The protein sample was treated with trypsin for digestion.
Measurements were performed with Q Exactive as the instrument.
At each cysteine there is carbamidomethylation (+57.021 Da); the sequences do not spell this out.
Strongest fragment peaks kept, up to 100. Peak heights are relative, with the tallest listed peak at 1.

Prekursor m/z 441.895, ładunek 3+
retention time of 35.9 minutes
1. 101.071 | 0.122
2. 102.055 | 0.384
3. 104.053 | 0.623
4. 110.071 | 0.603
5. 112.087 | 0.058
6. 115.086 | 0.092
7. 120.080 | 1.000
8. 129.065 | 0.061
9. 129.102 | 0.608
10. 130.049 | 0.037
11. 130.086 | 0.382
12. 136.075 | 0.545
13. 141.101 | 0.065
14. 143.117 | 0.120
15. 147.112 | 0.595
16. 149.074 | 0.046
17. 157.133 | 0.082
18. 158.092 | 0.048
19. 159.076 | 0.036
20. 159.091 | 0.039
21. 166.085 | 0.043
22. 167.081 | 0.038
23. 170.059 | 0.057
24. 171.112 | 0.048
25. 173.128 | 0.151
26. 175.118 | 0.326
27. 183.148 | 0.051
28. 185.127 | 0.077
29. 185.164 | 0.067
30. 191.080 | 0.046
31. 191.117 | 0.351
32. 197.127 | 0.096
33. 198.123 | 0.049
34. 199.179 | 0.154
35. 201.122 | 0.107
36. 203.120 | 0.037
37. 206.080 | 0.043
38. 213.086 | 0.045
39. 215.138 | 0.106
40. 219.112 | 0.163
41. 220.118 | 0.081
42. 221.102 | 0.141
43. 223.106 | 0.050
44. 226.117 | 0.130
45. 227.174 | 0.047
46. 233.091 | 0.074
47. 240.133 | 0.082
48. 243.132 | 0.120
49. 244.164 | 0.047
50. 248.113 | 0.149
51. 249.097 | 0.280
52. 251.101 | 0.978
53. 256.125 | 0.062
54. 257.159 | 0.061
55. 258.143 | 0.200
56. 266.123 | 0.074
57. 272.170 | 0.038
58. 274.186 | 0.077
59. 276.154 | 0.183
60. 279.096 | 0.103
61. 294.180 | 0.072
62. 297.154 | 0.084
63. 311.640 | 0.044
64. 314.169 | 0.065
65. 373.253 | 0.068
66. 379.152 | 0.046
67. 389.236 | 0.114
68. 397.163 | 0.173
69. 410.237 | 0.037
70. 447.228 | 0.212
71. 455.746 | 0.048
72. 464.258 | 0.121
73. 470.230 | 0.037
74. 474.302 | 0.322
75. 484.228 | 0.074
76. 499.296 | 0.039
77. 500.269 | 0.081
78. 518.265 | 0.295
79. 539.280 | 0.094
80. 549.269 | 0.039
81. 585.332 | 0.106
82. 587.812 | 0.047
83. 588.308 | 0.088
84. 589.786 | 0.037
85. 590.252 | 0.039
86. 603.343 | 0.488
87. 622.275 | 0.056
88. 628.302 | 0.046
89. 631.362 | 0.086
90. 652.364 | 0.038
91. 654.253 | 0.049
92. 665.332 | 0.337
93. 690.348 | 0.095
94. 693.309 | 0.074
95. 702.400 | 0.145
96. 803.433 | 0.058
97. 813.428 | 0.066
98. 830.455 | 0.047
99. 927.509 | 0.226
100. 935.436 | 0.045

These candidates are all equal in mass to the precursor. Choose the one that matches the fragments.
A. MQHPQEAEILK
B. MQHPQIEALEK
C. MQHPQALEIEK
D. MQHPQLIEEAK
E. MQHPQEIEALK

C, namely MQHPQALEIEK. Tally of matched b and y ions: 8 for A, 11 for B, 13 for C, 8 for D and 8 for E.

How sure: near certain
Annotation: imm. M 104.053 | y(1)-H2O 129.102 | imm. H 110.071 | y(1) 147.112 | imm. E 102.055 | y(1)-NH3 130.086 | y(8) 927.509 | y(2)-H2O 258.143 | y(2) 276.154 | b(3) 397.163 | y(6) 702.400 | imm. Q 101.071 | y(8)++ 464.258 | y(3) 389.236 | internal-PQALE 539.280 | y(10)-NH3++ 588.308 | y(5) 631.362 | internal-PQA 297.154 | y(4)-H2O 500.269 | b(6) 693.309 | y(7)-NH3 813.428 | internal-ALE 314.169 | b(5) 622.275 | y(8)-NH3++ 455.746 | y(10)-H2O++ 587.812 | y(7) 830.455 | b(3)-H2O 379.152 | b(8) 935.436 | b(5)++ 311.640 | internal-PQALEI 652.364 | internal-PQAL 410.237